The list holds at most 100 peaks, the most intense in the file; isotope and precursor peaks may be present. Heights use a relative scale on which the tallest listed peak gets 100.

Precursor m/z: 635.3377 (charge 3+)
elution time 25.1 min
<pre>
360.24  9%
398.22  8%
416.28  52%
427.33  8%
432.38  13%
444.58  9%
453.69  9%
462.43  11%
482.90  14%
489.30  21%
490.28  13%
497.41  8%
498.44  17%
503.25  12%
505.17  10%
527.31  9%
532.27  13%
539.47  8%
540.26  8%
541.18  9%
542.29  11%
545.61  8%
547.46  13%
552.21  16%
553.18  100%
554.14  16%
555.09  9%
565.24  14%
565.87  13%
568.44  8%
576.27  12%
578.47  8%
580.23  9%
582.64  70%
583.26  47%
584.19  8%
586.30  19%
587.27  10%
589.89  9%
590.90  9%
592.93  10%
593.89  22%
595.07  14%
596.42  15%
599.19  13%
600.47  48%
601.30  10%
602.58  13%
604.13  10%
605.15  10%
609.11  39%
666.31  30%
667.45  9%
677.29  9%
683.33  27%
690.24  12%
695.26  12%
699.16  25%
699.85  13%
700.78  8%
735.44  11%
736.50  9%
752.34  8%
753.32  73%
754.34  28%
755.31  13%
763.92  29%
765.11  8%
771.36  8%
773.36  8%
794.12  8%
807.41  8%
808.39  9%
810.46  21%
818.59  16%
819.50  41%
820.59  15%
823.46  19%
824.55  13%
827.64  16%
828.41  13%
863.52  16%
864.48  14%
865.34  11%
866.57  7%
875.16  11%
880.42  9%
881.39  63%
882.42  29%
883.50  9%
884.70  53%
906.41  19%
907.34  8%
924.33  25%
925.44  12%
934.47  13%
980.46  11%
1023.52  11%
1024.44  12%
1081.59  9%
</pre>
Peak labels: 416.28 y4+ | 541.18 y10++ | 553.18 y5+ | 554.14 y5+ iso1 | 576.27 b10++ or b5-H2O+ | 666.31 y6+ | 667.45 y6+ iso1 | 695.26 b6+ | 753.32 y7+ | 754.34 y7+ iso1 | 763.92 y14++ | 773.36 b14++ | 823.46 b7+ | 824.55 b7+ iso1 | 881.39 y8+ | 882.42 y8+ iso1 | 884.70 y16++ | 924.33 b8+ | 925.44 b8+ iso1 | 980.46 y9+ | 1023.52 b9+ | 1081.59 y10+
Possible sequences:
  K[Label:13C(6)15N(2)]LQESTQTVQSLHGSSR[Label:13C(6)15N(4)]: 99%
Mass error: +1.8 ppm
From protein: Serine/threonine-protein kinase MRCK beta (CDC42BPB, Q9Y5S2)
Protein positions: 460-476
Neutral mass: 1902.991 Da
Order not shown by the fragments: L2-Q3, E4-T6, S15-R17

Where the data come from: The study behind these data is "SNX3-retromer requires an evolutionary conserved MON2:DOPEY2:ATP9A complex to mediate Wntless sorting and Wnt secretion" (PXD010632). The sample is from Homo sapiens. Sample conditions: strain: RPE-1; material: cell lysate; extract: GFP nanotrap immunoprecipitation; silac channels: GFP (light), GFP-SNX3 (medium), GFP-SNX12 (heavy). The proteins underwent trypsin digestion. The instrument was LTQ Orbitrap Velos, and the fragmentation method was CID. Low-resolution MS/MS; allow 0.5 m/z on fragment masses.